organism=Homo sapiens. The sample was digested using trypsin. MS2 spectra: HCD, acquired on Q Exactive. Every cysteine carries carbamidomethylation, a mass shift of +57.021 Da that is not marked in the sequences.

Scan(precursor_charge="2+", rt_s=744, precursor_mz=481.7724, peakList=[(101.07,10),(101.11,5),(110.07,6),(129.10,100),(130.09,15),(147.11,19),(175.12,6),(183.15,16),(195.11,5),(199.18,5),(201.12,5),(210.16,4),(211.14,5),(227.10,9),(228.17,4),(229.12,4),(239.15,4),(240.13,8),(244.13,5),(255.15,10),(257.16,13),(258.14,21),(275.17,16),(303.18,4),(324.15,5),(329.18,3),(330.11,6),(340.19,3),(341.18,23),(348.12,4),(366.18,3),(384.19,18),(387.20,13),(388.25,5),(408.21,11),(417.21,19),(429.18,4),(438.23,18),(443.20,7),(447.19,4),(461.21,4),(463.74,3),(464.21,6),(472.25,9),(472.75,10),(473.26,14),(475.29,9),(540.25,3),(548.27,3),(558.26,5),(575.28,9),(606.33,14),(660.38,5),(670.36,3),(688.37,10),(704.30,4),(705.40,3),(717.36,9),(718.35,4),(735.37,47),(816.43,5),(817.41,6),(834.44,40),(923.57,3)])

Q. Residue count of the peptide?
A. Its length is 8 residues.

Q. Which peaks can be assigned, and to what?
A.
- 101.07: imm. Q
- 101.11: a1
- 129.10: y1-H2O
- 130.09: y1-NH3
- 147.11: y1
- 201.12: int(SI)
- 210.16: b2-H2O
- 211.14: b2-NH3
- 228.17: b2
- 229.12: int(VE)
- 257.16: y2-H2O
- 258.14: y2-NH3
- 275.17: y2
- 329.18: int(SIQ)
- 330.11: int(EMS-H2O)
- 340.19: b3-NH3
- 348.12: int(EMS)
- 388.25: y3
- 447.19: int(VEMS)
- 461.21: int(EMSI)
- 473.26: prec-NH3++
- 475.29: y4
- 558.26: b5-NH3
- 575.28: b5
- 606.33: y5
- 660.38: a6
- 670.36: b6-H2O
- 688.37: b6
- 717.36: y6-H2O
- 718.35: y6-NH3
- 735.37: y6
- 816.43: b7
- 817.41: y7-NH3
- 834.44: y7

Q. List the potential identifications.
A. KVEMSIQK 99%

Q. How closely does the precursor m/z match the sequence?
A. The calculated value is m/z 481.7706, and the resulting error is +3.7 ppm.

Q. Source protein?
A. Coiled-coil domain-containing protein 141 (CCDC141, Q6ZP82), residues 469 to 476.

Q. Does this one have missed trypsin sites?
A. The sequence shows 1: after K1.

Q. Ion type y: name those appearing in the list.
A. y1, y2, y3, y4, y5, y6 and y7.